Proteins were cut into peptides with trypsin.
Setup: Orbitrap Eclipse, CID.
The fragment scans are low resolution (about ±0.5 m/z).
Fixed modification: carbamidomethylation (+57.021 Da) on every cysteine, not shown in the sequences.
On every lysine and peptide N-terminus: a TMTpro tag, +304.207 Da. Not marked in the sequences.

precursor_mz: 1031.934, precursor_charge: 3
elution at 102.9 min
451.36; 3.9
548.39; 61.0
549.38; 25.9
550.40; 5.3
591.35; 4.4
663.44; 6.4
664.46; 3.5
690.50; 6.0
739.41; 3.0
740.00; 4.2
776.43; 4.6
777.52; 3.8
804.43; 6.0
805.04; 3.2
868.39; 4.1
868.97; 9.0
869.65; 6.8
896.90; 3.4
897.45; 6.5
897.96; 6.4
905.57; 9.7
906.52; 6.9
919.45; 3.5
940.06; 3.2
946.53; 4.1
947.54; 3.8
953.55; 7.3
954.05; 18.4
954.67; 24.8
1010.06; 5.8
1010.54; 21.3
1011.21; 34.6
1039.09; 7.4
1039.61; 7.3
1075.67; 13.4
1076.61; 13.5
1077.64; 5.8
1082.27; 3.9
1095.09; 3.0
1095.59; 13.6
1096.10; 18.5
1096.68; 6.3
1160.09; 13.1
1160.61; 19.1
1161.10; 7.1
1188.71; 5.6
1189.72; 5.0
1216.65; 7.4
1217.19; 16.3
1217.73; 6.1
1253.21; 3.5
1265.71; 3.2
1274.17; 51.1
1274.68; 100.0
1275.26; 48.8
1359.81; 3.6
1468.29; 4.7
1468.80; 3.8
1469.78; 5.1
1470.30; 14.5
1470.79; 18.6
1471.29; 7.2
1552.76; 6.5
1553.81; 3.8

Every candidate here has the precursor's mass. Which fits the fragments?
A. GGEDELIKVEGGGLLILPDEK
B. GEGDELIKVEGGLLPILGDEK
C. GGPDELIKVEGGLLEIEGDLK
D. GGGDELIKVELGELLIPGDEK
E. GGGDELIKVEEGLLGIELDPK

Answer: E, GGGDELIKVEEGLLGIELDPK. Compare the matched b and y ions: 10 for A, 14 for B, 2 for C, 9 for D and 20 for E.

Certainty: 99%
Ions assigned: 451.36: y1; 548.39: y2; 663.44: y3; 776.43: y4; 905.57: y5; 1075.67: y7; 1188.71: y8; 591.35: b4; 946.53: b7; 868.97: b11^2+; 953.55: b13^2+; 1010.54: b14^2+; 1095.59: b16^2+; 1160.09: b17^2+; 1274.17: b19^2+; 1470.79: y11-NH3; 549.38: y2 isotope; 664.46: y3 isotope; 906.52: y5 isotope; 1189.72: y8 isotope